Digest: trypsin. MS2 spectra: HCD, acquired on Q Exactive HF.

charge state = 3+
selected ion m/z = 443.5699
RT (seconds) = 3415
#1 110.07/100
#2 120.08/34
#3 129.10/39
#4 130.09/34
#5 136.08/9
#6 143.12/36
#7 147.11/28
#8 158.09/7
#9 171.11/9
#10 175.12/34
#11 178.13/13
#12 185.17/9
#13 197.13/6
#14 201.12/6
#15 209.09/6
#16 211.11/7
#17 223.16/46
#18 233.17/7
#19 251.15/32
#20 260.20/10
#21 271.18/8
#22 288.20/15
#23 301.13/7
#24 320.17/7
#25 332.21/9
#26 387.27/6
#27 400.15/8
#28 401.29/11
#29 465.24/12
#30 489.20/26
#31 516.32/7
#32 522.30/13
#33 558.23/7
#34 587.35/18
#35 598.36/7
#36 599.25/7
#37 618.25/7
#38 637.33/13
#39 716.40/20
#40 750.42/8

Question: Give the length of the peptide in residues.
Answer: Residues: 11.

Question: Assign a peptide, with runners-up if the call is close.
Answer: HYEGAEQILIR [confident]

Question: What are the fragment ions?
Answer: 175.12 y(1) +R; 288.20 y(2) +I; 401.29 y(3) +L; 301.13 b(2) +HY; 558.23 b(5) +EGA; 158.09 y(1)-NH3; 271.18 y(2)-NH3; 110.07 imm(H); 136.08 imm(Y)

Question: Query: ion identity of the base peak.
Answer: The signal at m/z 110.07 corresponds to imm(H), namely the immonium ion of histidine.

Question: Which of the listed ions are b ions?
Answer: b2 and b5.

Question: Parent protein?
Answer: L-fucose kinase (Fcsk, Q7TMC8), residues 673 to 683.

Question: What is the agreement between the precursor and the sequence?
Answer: Compared with the calculated m/z (443.5701), the error amounts to -0.4 ppm.